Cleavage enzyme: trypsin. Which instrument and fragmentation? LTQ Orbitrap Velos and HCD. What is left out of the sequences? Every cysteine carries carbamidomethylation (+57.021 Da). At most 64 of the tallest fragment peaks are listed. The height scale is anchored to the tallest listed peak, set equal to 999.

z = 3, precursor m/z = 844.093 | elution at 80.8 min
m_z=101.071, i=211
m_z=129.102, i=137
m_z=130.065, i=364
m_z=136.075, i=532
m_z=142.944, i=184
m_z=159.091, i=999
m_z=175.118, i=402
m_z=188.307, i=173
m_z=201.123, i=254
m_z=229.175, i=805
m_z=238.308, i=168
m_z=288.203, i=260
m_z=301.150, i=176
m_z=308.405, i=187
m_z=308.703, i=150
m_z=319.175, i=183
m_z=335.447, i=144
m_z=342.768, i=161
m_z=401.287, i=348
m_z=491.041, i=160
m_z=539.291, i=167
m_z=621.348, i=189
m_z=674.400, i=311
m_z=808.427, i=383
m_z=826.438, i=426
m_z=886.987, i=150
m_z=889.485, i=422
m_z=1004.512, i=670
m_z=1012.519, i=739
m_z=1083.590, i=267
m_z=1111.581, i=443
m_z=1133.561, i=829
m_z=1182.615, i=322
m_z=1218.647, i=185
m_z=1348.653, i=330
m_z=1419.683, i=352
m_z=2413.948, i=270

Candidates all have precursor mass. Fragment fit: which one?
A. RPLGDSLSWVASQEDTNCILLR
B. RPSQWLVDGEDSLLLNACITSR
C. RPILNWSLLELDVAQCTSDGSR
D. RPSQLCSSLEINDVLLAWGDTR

It's A: RPLGDSLSWVASQEDTNCILLR.

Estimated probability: 99%
Fragment assignments:
101.07,imm. Q
159.09,imm. W
175.12,y1
201.12,SL internal
288.20,y2
401.29,y3
539.29,b5
674.40,y5
808.43,b8-18
826.44,b8
889.49,y7
1004.51,y8
1012.52,b9
1083.59,a10
1111.58,b10
1133.56,y9
1182.62,b11
1348.65,y11
1419.68,y12